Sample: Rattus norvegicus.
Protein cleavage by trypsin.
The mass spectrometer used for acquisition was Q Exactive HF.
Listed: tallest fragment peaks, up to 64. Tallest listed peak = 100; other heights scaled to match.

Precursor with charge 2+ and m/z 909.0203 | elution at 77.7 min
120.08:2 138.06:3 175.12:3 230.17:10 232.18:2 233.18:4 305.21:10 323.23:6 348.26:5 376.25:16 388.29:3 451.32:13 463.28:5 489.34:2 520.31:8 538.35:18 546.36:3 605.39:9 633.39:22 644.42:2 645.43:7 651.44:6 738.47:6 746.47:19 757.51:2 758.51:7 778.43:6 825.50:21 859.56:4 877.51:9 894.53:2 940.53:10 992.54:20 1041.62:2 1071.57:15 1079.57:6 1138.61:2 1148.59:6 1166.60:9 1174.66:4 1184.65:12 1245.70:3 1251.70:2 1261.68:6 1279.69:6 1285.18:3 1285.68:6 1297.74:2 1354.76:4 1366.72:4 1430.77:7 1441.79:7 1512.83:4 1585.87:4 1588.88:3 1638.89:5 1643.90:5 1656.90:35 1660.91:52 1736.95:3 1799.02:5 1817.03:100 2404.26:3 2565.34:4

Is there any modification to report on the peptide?
Yes (a TMTpro tag on the N-terminus and a TMTpro tag on K12).

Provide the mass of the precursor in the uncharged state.
M = (m/z − 1.00728) × 2 = 1816.026 Da.

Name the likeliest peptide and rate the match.
[TMTpro]-ASGIIMDSSISK[TMTpro] (high, 99%)

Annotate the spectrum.
m/z 451.32: y(1)
m/z 538.35: y(2)
m/z 651.44: y(3)
m/z 738.47: y(4)
m/z 825.50: y(5)
m/z 940.53: y(6)
m/z 1071.57: y(7)
m/z 1184.65: y(8)
m/z 1297.74: y(9)
m/z 1354.76: y(10)
m/z 1441.79: y(11)
m/z 376.25: b(1)
m/z 463.28: b(2)
m/z 520.31: b(3)
m/z 633.39: b(4)
m/z 746.47: b(5)
m/z 877.51: b(6)
m/z 992.54: b(7)
m/z 1079.57: b(8)
m/z 1166.60: b(9)
m/z 1279.69: b(10)
m/z 1366.72: b(11)
m/z 1148.59: b(9)-18
m/z 1261.68: b(10)-18
m/z 348.26: a(1)
m/z 605.39: a(4)
m/z 1138.61: a(9)
m/z 1251.70: a(10)
m/z 1817.03: precursor
m/z 305.21: intact tag

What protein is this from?
Syntaxin-1A (Stx1a, P32851), residues 178 to 189.

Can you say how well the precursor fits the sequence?
0.0 ppm, based on a calculated m/z of 909.0203.

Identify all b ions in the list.
b1, b2, b3, b4, b5, b6, b7, b8, b9, b10 and b11.

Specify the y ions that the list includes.
y1, y2, y3, y4, y5, y6, y7, y8, y9, y10 and y11.